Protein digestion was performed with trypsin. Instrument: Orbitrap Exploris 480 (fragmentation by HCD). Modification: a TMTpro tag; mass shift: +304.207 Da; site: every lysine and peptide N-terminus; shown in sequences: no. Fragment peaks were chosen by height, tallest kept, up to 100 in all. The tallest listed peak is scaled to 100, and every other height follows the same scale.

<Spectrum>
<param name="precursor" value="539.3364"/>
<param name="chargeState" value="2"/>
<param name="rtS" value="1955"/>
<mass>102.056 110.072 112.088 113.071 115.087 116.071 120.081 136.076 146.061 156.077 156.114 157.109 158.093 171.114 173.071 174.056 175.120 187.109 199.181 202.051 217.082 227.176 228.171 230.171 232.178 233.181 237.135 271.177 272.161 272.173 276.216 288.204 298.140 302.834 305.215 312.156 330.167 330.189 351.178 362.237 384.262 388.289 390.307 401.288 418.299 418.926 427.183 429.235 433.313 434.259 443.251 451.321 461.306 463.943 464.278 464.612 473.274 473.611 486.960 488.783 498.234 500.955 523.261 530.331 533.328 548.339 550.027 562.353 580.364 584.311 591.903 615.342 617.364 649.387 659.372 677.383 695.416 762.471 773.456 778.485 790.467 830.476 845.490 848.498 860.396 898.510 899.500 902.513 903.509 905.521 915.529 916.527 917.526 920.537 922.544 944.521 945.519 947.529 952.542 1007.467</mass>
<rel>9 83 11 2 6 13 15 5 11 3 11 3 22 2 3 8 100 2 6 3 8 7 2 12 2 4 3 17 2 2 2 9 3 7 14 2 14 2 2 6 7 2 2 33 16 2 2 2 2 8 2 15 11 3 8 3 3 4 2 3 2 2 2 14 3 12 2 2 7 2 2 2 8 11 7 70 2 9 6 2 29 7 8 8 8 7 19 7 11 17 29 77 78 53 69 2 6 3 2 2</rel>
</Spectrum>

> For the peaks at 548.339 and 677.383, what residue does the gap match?
gap=129.044; residue=glutamate (E); residue mass=129.043

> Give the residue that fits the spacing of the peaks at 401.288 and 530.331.
Observed difference: 129.043. Matching residue: glutamate (E). Residue mass: 129.043.

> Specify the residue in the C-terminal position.
Residue: arginine (R).

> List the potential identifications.
* GVSELLR (99%)

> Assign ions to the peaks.
175.12: y1
288.20: y2
401.29: y3
530.33: y4
617.36: y5
362.24: b1
461.31: b2
548.34: b3
677.38: b4
790.47: b5
157.11: y1-H2O
158.09: y1-NH3
271.18: y2-NH3
384.26: y3-NH3
659.37: b4-H2O
433.31: a2
649.39: a4
762.47: a5
312.16: int. SEL-H2O
330.17: int. SEL
429.24: int. VSEL
443.25: int. SELL
102.06: immonium E
112.09: immonium R-NH3
305.22: whole tag

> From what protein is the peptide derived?
KN motif and ankyrin repeat domain-containing protein 3 (Kank3, Q9Z1P7), residues 366 to 372.

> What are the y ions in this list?
y1, y2, y3, y4 and y5.